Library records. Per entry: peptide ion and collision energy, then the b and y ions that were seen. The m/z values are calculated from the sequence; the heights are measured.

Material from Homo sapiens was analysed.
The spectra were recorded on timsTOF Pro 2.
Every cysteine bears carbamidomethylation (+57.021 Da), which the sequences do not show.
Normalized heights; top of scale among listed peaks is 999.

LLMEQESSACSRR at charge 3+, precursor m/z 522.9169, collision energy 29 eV
1080.4851  84 "y9",
823.3839  65 "y7",
727.3298  328 "y12^2+",
670.7877  999 "y11^2+",
649.3198  99 "y5",
605.2675  237 "y10^2+",
578.2827  199 "y4",
540.7462  127 "y9^2+",
476.7169  167 "y8^2+",
418.2521  92 "y3",
412.1956  352 "y7^2+",
368.6796  187 "y6^2+",
227.1754  98 "b2"

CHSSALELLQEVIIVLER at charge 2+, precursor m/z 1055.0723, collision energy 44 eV
1692.8989  50 "b15",
1593.8306  256 "b14",
1480.7465  306 "b13",
1453.8624  90 "y12",
1367.6624  181 "b12",
1324.8198  50 "y11",
1268.5940  50 "b11",
1211.7358  266 "y10",
1139.5514  156 "b10",
1098.6517  492 "y9",
1011.4928  50 "b9",
970.5931  622 "y8",
898.4088  452 "b8",
841.5505  412 "y7",
785.3246  472 "b7",
742.4822  341 "y6",
656.2820  718 "b6",
629.3981  331 "y5",
543.1980  427 "b5",
516.3140  367 "y4",
472.1609  417 "b4",
417.2456  999 "y3",
385.1289  141 "b3",
304.1616  462 "y2",
298.0968  467 "b2"

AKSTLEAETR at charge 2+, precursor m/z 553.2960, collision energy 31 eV
1034.5476  101 "y9",
931.4731  97 "b9",
906.4527  999 "y8",
830.4254  80 "b8",
819.4207  125 "y7",
718.3730  448 "y6",
701.3828  128 "b7",
630.3457  246 "b6",
605.2889  257 "y5",
476.2463  323 "y4",
405.2092  302 "y3",
388.2191  128 "b4",
287.1714  94 "b3",
276.1666  222 "y2"

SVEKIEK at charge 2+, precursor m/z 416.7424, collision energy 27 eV
745.4454  388 "y6",
686.3719  542 "b6",
646.3770  990 "y5",
557.3293  999 "b5",
517.3344  680 "y4",
444.2453  293 "b4",
389.2395  344 "y3",
276.1554  784 "y2"

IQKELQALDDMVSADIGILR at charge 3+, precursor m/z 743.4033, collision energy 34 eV
1384.7141  43 "b12",
1304.6515  222 "y12",
1285.6456  175 "b11",
1189.6245  35 "y11",
1154.6052  288 "b10",
1074.5975  225 "y10",
1039.5782  124 "b9",
943.5571  397 "y9",
929.9826  171 "y17^2+",
924.5513  202 "b8",
914.4615  245 "b17^2+",
844.4887  999 "y8",
829.4087  218 "b15^2+",
811.4672  638 "b7",
757.4567  412 "y7",
740.4301  330 "b6",
736.3767  315 "b13^2+",
709.3714  249 "y13^2+",
692.8607  222 "b12^2+",
686.4196  276 "y6",
643.3265  257 "b11^2+",
612.3715  120 "b5",
577.8062  428 "b10^2+",
571.3926  253 "y5",
520.2928  513 "b9^2+",
499.2875  179 "b4",
462.7793  346 "b8^2+",
458.3085  206 "y4",
401.2871  257 "y3"

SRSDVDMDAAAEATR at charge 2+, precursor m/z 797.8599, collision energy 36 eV
1420.6010  333 "b14",
1149.5205  500 "y11",
1048.4364  541 "b10",
935.4251  721 "y9",
906.3622  874 "b8",
804.3846  999 "y8",
689.3577  694 "y7",
660.2947  666 "b6",
618.3206  763 "y6"